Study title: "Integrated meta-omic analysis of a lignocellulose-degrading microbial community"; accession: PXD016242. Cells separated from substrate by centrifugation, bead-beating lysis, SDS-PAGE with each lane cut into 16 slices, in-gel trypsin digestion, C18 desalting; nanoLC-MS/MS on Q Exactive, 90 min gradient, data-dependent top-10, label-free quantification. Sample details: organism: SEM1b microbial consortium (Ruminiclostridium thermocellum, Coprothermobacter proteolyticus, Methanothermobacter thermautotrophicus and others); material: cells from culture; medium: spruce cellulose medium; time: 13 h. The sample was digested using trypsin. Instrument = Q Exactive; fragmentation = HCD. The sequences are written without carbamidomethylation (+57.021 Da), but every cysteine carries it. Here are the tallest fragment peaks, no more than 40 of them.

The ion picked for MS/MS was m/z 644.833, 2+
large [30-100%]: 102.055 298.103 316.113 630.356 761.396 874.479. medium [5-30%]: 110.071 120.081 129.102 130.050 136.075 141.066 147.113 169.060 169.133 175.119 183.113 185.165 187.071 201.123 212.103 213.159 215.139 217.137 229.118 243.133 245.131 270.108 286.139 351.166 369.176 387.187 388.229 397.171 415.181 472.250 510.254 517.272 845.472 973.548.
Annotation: 102.055 [a1] | 169.060 [b2-H2O] | 175.119 [y1] | 185.165 [internal-VL-CO] | 187.071 [b2] | 201.123 [internal-EV-CO] | 213.159 [internal-VL] | 215.139 [internal-LE-CO] | 217.137 [internal-LM-CO] | 229.118 [internal-EV] | 243.133 [internal-LE] | 245.131 [internal-LM] | 286.139 [internal-GEV] | 298.103 [b3-H2O] | 316.113 [b3] | 387.187 [a4] | 388.229 [y3] | 397.171 [b4-H2O] | 415.181 [b4] | 510.254 [b5-H2O] | 517.272 [y4] | 630.356 [y5] | 761.396 [y6] | 874.479 [y7] | 973.548 [y8]
Possible sequences:
1) EGEVLMLENVR (prob. 99%)
Calculated mass: 1287.6493 Da
Source protein: Phosphoglycerate kinase (pgk, A3DBQ0)
Residues: 112-122
Protein's organism: Acetivibrio thermocellus
Precursor neutral mass: 1287.651 Da
Order not fixed by the main ion series: E1-G2, N9-V10